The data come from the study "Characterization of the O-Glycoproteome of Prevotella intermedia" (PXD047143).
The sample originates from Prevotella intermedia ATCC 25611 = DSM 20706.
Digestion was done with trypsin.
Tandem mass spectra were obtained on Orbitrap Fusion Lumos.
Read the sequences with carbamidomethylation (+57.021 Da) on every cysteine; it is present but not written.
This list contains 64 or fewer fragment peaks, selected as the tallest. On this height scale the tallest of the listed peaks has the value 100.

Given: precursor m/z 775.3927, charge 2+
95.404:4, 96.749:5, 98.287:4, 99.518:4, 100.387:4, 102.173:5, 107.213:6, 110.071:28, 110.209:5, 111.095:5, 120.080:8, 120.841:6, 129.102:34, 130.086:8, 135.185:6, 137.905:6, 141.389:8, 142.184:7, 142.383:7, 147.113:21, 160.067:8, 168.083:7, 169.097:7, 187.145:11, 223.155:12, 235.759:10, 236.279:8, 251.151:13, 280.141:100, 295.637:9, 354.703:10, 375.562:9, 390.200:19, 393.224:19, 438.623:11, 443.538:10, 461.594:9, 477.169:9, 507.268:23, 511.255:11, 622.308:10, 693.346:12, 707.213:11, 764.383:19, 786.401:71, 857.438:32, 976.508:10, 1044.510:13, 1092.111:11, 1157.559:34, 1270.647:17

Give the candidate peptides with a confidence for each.
AAHLNWAPAEVNEK (confidence 0.99)

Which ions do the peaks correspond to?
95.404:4 [n/a], 96.749:5 [n/a], 98.287:4 [n/a], 99.518:4 [n/a], 100.387:4 [n/a], 102.173:5 [n/a], 107.213:6 [n/a], 110.071:28 [imm(H)], 110.209:5 [n/a], 111.095:5 [n/a], 120.080:8 [n/a], 120.841:6 [n/a], 129.102:34 [y1-H2O], 130.086:8 [y1-NH3], 135.185:6 [n/a], 137.905:6 [n/a], 141.389:8 [n/a], 142.184:7 [n/a], 142.383:7 [n/a], 147.113:21 [y1], 160.067:8 [n/a], 168.083:7 [n/a], 169.097:7 [int. AP], 187.145:11 [n/a], 223.155:12 [int. HL-CO], 235.759:10 [n/a], 236.279:8 [n/a], 251.151:13 [int. HL], 280.141:100 [b3], 295.637:9 [n/a], 354.703:10 [n/a], 375.562:9 [n/a], 390.200:19 [y3], 393.224:19 [b4], 438.623:11 [n/a], 443.538:10 [n/a], 461.594:9 [n/a], 477.169:9 [n/a], 507.268:23 [b5], 511.255:11 [int. PAEVN], 622.308:10 [n/a], 693.346:12 [b6], 707.213:11 [n/a], 764.383:19 [b7], 786.401:71 [y7], 857.438:32 [y8], 976.508:10 [n/a], 1044.510:13 [n/a], 1092.111:11 [n/a], 1157.559:34 [y10], 1270.647:17 [y11]